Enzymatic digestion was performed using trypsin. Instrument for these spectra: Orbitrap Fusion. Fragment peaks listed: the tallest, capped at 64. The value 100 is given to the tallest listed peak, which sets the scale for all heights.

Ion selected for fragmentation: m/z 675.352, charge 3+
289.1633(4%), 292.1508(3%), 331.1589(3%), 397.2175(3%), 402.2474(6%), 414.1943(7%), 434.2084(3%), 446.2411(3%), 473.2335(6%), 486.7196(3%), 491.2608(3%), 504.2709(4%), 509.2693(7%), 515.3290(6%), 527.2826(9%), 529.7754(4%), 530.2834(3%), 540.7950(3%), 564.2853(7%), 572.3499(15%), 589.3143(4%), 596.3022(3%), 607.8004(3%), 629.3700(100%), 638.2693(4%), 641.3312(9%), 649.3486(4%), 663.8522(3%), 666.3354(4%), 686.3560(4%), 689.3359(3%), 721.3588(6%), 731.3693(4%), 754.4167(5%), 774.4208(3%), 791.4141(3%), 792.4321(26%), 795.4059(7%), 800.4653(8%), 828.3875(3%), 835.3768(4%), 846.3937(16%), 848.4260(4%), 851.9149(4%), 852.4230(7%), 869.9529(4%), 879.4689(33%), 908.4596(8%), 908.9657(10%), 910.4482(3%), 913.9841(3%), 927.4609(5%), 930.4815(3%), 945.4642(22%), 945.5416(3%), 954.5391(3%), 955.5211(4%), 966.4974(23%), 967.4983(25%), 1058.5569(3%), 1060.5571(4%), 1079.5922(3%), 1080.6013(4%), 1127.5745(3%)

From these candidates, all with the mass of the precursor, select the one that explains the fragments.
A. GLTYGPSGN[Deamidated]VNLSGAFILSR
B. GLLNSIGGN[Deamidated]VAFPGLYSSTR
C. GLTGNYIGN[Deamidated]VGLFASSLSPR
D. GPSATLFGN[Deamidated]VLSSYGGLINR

GPSATLFGN[Deamidated]VLSSYGGLINR, labeled D. Matched ions (b and y): 2 for A, 1 for B, 3 for C and 15 for D.

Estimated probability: 99%
Ions assigned:
289.1633,y2
402.2474,y3
515.3290,y4
572.3499,y5
629.3700,y6
792.4321,y7
879.4689,y8
966.4974,y9
1079.5922,y10
414.1943,b5
527.2826,b6
731.3693,b8
846.3937,b9
945.4642,b10
1058.5569,b11
509.2693,b6-18
828.3875,b9-18
927.4609,b10-18
1127.5745,b12-18
967.4983,y9 13C
1080.6013,y10 13C